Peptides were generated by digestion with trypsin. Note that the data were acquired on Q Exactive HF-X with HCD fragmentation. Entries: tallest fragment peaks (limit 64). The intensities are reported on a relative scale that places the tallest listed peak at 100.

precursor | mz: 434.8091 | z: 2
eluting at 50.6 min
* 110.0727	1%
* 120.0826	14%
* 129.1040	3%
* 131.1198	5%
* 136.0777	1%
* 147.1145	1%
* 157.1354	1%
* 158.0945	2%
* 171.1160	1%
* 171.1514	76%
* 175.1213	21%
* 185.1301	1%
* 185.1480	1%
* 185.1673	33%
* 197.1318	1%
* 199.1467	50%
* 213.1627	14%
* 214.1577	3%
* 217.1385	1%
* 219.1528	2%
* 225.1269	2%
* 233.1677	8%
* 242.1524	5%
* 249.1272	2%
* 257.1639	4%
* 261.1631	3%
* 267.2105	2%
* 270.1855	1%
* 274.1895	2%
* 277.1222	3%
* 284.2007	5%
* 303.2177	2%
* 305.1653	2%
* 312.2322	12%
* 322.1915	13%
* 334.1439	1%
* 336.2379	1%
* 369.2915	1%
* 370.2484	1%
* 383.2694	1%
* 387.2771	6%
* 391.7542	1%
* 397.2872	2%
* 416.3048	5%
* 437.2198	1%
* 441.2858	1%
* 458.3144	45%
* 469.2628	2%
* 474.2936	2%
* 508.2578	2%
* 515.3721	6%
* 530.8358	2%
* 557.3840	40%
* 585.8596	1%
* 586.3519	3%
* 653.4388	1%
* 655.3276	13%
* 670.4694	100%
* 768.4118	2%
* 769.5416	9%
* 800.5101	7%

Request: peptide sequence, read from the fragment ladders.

The precursor's neutral mass is 867.604 Da, given m/z 434.8091 and charge 2+.

y series, read from the C-terminus, beginning at water plus a proton (19.018):
y1 175.1213: +156.1035 = R
y2 274.1895: +99.0682 = V
y3 387.2771: +113.0876 = L/I
y4 458.3144: +71.0373 = A
y5 557.3840: +99.0696 = V
y6 670.4694: +113.0854 = L/I
y7 769.5416: +99.0722 = V
The whole peptide (MH+) lies 99.07 above the last y ion, matching V

b series, N-terminal residue first, counted from a proton (1.007):
b2 199.1467: +198.1394 = perhaps V + V
b3 312.2322: +113.0855 = L/I

With a calculated mass of 867.591 Da, VVLVAIVR is the matched peptide. Telling L from I takes more than these masses.

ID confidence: high
Labelled peaks: {"internal AI-CO": 157.1354, "y1-NH3": 158.0945, "internal VA": 171.1160, "a2": 171.1514, "y1": 175.1213, "internal AI": 185.1301, "internal VL-CO": 185.1673, "b2": 199.1467, "internal VL": 213.1627, "y2-NH3": 257.1639, "y2": 274.1895, "internal LVA": 284.2007, "b3": 312.2322, "y3-NH3": 370.2484, "internal VLVA": 383.2694, "y3": 387.2771, "internal LVAI": 397.2872, "y4-NH3": 441.2858, "y4": 458.3144, "y5": 557.3840, "y6-NH3": 653.4388, "y6": 670.4694, "y7": 769.5416}